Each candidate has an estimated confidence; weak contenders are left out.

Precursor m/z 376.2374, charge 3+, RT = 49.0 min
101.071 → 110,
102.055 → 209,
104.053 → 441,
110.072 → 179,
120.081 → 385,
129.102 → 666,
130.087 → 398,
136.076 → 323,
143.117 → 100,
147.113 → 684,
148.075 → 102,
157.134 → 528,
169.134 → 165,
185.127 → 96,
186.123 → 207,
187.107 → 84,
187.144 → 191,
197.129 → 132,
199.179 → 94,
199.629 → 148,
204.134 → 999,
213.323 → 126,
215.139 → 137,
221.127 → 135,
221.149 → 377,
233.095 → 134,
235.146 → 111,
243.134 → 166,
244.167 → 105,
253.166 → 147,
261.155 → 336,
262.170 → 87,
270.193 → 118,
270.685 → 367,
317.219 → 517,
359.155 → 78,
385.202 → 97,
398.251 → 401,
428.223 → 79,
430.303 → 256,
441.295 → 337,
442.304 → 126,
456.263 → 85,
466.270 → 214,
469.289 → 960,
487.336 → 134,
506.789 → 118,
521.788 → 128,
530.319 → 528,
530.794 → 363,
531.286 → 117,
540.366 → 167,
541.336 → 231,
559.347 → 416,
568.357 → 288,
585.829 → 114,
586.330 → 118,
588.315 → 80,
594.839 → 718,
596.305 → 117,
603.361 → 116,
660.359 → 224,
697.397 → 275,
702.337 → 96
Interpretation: LRQAVELLGK, 0.99
Monoisotopic mass: 1125.6870 Da; Bond coverage: 8 of 9; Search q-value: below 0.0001; Protein: Gamma-soluble NSF attachment protein (Napg, Q9CWZ7); Observed mass: 1125.690 Da; Stretches of unproven order: L1-R2
Explained peaks: 101.071 (immonium Q) | 102.055 (immonium E) | 129.102 (y1-H2O) | 130.087 (y1-NH3) | 147.113 (y1) | 186.123 (y2-H2O) | 187.107 (y2-NH3) | 199.629 (b3(2+)) | 204.134 (y2) | 235.146 (b4(2+)) | 253.166 (b2-NH3) | 270.193 (b2) | 317.219 (y3) | 398.251 (b3) | 430.303 (y4) | 441.295 (a4) | 469.289 (b4) | 540.366 (a5) | 541.336 (y5-H2O) | 559.347 (y5) | 568.357 (b5) | 697.397 (b6)

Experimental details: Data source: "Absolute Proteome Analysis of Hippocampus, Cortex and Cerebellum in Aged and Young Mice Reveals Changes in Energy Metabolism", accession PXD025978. This one is from Mus musculus. Conditions of this sample: strain: C57BL/10J; extract: SDS lysate, MED FASP LysC and trypsin digest. Proteins were proteolysed with trypsin. Acquisition: HCD on Q Exactive HF.